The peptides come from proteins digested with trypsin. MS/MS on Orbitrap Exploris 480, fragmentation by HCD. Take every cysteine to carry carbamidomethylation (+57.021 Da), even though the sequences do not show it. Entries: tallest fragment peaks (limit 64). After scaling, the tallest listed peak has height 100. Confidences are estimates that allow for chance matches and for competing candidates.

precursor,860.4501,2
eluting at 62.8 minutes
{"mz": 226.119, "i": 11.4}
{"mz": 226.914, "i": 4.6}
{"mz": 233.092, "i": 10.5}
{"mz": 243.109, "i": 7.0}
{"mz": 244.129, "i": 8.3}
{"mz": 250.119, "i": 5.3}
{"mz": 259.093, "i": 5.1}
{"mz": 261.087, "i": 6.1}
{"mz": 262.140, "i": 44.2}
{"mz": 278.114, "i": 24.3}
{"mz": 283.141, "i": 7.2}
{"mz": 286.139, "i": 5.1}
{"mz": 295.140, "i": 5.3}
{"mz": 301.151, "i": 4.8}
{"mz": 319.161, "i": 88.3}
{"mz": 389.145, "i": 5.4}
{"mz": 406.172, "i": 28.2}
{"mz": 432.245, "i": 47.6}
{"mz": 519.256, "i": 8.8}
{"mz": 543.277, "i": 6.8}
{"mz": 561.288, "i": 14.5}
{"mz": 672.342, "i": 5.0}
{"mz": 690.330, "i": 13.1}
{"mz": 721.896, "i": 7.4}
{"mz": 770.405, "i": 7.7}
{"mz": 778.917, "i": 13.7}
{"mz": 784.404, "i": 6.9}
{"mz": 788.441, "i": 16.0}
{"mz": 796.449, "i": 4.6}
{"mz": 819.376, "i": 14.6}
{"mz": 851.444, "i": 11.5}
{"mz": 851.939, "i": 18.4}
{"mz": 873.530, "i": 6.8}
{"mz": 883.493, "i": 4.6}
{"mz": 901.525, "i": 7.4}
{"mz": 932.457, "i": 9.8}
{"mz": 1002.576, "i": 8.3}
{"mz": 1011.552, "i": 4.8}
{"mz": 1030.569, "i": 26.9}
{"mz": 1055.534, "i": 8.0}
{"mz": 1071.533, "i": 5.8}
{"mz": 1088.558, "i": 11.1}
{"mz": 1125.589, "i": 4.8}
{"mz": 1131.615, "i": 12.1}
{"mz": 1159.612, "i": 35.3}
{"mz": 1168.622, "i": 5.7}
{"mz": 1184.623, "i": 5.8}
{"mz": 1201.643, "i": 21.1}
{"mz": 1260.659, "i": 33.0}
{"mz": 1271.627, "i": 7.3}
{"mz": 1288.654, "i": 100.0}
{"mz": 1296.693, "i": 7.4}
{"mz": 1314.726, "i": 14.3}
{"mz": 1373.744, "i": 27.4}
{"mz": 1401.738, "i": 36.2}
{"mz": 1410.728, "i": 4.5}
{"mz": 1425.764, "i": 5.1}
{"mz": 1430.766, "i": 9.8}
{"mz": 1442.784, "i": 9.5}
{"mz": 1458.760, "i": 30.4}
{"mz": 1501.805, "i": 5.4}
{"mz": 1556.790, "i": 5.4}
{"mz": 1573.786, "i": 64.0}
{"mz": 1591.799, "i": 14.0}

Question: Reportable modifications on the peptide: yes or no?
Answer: No.

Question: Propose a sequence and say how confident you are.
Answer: YNQILRIEEELGDK, probability 0.99

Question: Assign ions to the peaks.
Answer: 262.140 [y2] | 319.161 [y3] | 432.245 [y4] | 561.288 [y5] | 690.330 [y6] | 819.376 [y7] | 932.457 [y8] | 1088.558 [y9] | 1201.643 [y10] | 1314.726 [y11] | 1442.784 [y12] | 721.896 [y12(2+)] | 778.917 [y13(2+)] | 278.114 [b2] | 406.172 [b3] | 519.256 [b4] | 788.441 [b6] | 901.525 [b7] | 1030.569 [b8] | 1159.612 [b9] | 1288.654 [b10] | 1401.738 [b11] | 1458.760 [b12] | 1573.786 [b13] | 244.129 [y2-18] | 301.151 [y3-18] | 543.277 [y5-18] | 1071.533 [y9-17] | 1184.623 [y10-17] | 1425.764 [y12-17] | 770.405 [y13-17(2+)] | 261.087 [b2-17] | 389.145 [b3-17] | 1271.627 [b10-17] | 250.119 [a2] | 873.530 [a7] | 1002.576 [a8] | 1131.615 [a9] | 1260.659 [a10] | 1373.744 [a11] | 1430.766 [a12] | 851.444 [prec-18(2+)] | 851.939 [prec-17(2+)] | 243.109 [int. NQ] | 259.093 [int. EE] | 286.139 [int. LGD]

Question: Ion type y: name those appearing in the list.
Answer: y2, y3, y4, y5, y6, y7, y8, y9, y10, y11, y12 and y13.

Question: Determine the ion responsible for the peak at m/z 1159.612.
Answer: The ion observed at m/z 1159.612 is b9. It represents the first 9 residues (YNQILRIEE), charge 1+.